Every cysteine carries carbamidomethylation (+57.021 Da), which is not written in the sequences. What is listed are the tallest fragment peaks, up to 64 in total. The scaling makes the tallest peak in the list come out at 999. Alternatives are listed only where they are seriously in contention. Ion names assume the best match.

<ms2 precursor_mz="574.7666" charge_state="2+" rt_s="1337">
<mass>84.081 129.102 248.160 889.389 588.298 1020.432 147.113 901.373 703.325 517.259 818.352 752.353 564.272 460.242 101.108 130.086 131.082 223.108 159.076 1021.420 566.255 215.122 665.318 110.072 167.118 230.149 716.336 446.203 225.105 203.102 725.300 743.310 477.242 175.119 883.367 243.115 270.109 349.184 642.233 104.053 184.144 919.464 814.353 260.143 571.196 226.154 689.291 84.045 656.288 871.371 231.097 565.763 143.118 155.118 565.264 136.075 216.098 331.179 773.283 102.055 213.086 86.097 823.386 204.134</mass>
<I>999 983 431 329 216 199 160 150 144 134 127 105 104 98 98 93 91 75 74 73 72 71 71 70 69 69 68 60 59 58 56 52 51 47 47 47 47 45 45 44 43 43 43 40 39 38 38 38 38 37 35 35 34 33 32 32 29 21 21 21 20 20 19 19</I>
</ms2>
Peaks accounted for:
147.113: y1
248.160: y2
460.242: y4
517.259: y5
588.298: y6
703.325: y7
818.352: y8
889.389: y9
1020.432: y10
260.143: b2
331.179: b3
446.203: b4
689.291: b7
901.373: b9
129.102: y1-18
130.086: y1-17
230.149: y2-18
871.371: y9-18
243.115: b2-17
883.367: b9-18
101.108: a1
565.763: prec-18^2+
566.255: prec-17^2+
213.086: PD internal
270.109: GPD internal
84.081: immonium K-17
104.053: immonium M
Best candidate: KMAN(deam)DAGPDTK, 99%
PTMs: deamidation on N4; Elemental formula: C46H77N13O19S; Intensity explained: 72%; Bonds covered: 9 of 10; Protein: ATP-dependent RNA helicase DDX18 (Ddx18, Q8K363); Location: 117-127; Measured neutral mass: 1147.519 Da; Residues whose order the peaks leave open: P8-D9

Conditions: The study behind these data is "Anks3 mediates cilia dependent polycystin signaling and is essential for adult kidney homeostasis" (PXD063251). Sample species: Mus musculus. The sample: strain: Pkd1 flox/flox; Pax8rtTA; TetOCre; material: primary kidney cell culture; extract: anti-Anks3 immunoprecipitate, 75 kDa gel band. The proteins underwent trypsin digestion. Spectrometer: Q Exactive Plus.